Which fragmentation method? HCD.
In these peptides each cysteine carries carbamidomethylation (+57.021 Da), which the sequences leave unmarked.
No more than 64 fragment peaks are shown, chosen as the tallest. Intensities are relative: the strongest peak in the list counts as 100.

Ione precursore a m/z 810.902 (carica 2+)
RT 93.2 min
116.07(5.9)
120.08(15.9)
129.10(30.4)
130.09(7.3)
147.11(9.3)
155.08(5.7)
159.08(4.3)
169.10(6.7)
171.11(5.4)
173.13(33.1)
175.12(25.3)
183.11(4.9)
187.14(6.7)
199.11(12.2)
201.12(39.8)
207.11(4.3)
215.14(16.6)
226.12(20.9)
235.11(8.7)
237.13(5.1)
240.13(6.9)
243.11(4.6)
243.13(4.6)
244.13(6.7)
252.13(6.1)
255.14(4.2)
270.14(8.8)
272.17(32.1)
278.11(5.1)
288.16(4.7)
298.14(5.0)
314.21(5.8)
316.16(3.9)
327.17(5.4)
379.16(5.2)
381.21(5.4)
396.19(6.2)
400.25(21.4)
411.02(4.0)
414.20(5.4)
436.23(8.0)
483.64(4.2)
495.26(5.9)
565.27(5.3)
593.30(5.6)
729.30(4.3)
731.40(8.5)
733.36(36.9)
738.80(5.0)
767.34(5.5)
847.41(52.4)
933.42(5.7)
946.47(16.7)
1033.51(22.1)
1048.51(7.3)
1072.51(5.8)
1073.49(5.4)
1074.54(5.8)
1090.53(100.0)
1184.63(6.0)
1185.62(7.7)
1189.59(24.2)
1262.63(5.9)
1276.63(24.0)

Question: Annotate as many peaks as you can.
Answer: y1 at 175.12; y3 at 436.23; y4 at 565.27; y6 at 733.36; y7 at 847.41; y8 at 946.47; y9 at 1033.51; y10 at 1090.53; y11 at 1189.59; y12 at 1276.63; b3 at 244.13; b3-H2O at 226.12; b4-H2O at 327.17; b5-H2O at 414.20; int(PA) at 169.10; int(VT-CO) at 173.13; int(VT-H2O) at 183.11; int(VT) at 201.12; int(SVT-H2O) at 270.14; int(SVT) at 288.16; int(PAE) at 298.14; Imm-F at 120.08

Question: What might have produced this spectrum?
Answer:
1. GSVTSVGSVNPAENFR, 0.99